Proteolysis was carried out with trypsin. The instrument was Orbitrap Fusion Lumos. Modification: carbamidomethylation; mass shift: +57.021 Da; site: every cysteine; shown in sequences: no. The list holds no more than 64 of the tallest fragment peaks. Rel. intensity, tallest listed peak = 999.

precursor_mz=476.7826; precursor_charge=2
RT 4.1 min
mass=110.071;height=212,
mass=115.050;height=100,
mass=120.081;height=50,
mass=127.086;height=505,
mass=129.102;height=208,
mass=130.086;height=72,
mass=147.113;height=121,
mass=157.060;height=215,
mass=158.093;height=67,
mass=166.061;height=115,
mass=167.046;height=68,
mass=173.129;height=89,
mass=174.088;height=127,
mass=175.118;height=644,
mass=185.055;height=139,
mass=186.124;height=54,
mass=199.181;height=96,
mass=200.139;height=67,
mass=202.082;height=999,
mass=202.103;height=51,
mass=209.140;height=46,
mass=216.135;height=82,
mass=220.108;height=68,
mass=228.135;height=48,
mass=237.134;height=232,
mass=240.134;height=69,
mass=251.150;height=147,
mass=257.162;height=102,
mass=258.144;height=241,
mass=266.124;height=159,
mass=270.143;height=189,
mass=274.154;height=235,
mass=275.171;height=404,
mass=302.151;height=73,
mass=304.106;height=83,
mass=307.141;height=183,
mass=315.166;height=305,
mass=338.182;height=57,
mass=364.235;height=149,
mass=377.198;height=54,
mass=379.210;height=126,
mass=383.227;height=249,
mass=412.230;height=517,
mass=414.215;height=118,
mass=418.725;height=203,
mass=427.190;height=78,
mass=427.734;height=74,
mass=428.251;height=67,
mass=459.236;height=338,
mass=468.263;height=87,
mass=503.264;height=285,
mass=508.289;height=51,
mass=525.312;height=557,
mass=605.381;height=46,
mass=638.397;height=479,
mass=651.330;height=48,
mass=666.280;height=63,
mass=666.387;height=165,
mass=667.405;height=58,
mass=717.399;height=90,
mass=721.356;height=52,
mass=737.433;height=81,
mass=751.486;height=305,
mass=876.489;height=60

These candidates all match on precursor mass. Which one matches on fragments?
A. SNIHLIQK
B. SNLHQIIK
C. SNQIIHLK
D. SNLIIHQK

(D)

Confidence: 99%
Assignments: 147.113 y1 +K, 275.171 y2 +Q, 412.230 y3 +H, 525.312 y4 +I, 638.397 y5 +I, 751.486 y6 +L, 202.082 b2 +SN, 315.166 b3 +L, 428.251 b4 +I, 129.102 y1-H2O, 130.086 y1-NH3, 257.162 y2-H2O, 258.144 y2-NH3, 508.289 y4-NH3, 185.055 b2-NH3, 174.088 a2, 468.263 precursor-NH3^2, 200.139 internal-NL-CO, 228.135 internal-NL, 251.150 internal-IH, 266.124 internal-HQ, 364.235 internal-IIH, 379.210 internal-IHQ, 110.071 immonium H